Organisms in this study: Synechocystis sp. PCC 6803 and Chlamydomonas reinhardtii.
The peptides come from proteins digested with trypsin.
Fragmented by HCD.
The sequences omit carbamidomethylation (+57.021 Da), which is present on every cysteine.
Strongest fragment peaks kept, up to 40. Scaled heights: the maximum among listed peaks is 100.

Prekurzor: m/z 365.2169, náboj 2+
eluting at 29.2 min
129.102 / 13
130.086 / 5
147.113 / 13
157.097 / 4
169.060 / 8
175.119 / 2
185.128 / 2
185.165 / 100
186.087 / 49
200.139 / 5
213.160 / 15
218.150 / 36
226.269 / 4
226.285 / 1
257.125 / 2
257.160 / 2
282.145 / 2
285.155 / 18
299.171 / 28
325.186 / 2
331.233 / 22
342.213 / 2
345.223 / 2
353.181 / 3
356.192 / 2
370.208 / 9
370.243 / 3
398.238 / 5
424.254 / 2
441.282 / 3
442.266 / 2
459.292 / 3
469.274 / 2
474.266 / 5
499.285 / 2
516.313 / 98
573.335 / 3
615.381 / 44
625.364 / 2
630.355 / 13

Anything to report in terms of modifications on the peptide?
No, none to report.

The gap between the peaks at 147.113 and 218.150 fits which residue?
Taking the difference yields 71.037, in agreement with alanine (A), residue mass 71.037.

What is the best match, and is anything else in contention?
VGGAGGLAK (very strong, 99%)

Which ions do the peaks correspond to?
129.102 is a2; 130.086 is y1-NH3; 147.113 is y1; 157.097 is b2; 185.128 is int(LA); 186.087 is int(GGA); 200.139 is y2-H2O; 218.150 is y2; 257.160 is a4; 285.155 is b4; 299.171 is int(AGGL); 331.233 is y3; 370.243 is y4-H2O; 499.285 is y6-NH3; 516.313 is y6; 573.335 is y7; 630.355 is y8